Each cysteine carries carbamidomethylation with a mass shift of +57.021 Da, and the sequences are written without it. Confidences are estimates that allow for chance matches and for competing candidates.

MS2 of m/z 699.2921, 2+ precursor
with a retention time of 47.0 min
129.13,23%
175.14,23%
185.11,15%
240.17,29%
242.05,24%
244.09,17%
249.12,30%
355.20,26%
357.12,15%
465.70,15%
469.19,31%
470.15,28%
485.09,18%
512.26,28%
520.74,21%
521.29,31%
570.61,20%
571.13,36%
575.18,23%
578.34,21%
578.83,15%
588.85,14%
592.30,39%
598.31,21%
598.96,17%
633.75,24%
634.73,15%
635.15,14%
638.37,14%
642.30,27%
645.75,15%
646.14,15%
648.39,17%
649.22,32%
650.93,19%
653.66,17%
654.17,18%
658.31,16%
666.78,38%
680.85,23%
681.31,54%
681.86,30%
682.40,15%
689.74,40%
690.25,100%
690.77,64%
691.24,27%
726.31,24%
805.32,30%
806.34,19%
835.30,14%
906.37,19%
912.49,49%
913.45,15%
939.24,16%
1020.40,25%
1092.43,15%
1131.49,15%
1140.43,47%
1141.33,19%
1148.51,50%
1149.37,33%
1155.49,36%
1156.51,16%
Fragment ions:
175.14: y(1)
649.22: y(5)
690.25: p-H2O 2+
835.30: y(7)
1020.40: b(9)-H2O
1092.43: y(9)
Candidate sequences:
#1 M[Oxidation]GTEQSVCEANR, probability 0.50
Measured neutral mass: 1396.570 Da

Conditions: The sample derives from Mus musculus. The peptides result from digestion with trypsin. Fragmentation: HCD; instrument: Orbitrap Fusion Lumos. Low-resolution MS/MS; allow 0.5 m/z on fragment masses.